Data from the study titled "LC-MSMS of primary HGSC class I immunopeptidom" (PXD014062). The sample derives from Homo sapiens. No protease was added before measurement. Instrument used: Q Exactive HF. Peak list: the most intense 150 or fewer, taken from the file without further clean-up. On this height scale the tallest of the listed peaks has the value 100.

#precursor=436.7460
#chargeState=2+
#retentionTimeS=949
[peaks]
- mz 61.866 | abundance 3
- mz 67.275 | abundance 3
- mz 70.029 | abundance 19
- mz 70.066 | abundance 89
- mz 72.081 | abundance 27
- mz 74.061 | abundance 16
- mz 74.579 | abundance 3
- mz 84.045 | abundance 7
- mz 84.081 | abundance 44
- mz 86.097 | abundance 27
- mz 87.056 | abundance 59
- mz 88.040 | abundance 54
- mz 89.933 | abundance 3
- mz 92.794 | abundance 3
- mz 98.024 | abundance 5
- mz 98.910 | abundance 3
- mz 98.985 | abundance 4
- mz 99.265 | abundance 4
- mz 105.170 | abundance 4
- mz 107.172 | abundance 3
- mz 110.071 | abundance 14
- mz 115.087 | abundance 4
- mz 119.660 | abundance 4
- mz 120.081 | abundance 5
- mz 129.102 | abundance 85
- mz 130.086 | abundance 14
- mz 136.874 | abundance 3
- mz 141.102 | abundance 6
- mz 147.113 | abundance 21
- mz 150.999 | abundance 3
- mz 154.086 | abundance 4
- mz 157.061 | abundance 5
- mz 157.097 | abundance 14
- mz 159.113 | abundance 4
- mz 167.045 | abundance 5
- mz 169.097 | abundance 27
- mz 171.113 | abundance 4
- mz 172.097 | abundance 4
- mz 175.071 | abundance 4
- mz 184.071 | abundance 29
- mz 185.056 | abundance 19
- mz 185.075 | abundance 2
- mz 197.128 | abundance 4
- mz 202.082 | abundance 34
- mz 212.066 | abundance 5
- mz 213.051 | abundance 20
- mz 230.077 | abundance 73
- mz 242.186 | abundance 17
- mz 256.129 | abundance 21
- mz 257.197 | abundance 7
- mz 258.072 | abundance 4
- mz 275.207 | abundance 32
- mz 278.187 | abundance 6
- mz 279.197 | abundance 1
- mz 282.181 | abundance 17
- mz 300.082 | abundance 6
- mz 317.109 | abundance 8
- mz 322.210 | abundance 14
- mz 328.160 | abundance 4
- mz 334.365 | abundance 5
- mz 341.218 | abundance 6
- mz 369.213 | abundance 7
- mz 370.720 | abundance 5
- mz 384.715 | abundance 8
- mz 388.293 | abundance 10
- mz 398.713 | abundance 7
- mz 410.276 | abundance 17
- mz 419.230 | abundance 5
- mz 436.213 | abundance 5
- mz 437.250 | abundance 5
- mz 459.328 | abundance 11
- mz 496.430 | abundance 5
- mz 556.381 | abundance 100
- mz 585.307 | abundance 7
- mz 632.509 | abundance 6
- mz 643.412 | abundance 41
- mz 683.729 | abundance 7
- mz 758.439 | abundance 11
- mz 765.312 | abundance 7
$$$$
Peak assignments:
y1 147.11
y2 275.21
y3 388.29
y4 459.33
y5 556.38
y6 643.41
y6 2+ 322.21
y7 758.44
b2 230.08
b3 317.11
y1-H2O 129.10
y1-NH3 130.09
y2-H2O 257.20
y7-H2O 2+ 370.72
b2-H2O 212.07
b2-NH3 213.05
b3-NH3 300.08
a1 87.06
a2 202.08
internal-PA-CO 141.10
internal-PA 169.10
internal-LK 242.19
internal-SPA 256.13
internal-PAL 282.18
internal-SPAL 369.21
internal-PALK 410.28
P immonium 70.07
K-NH3 immonium 84.08
L/I immonium 86.10
D immonium 88.04
Shortlist:
1. NDSPALKK (very high)
Elemental formula: C37H65N11O13
Monoisotopic mass: 871.4763 Da
Cleavages seen: 7 of 7
Neutral mass: 871.477 Da
Order not shown by the fragments: none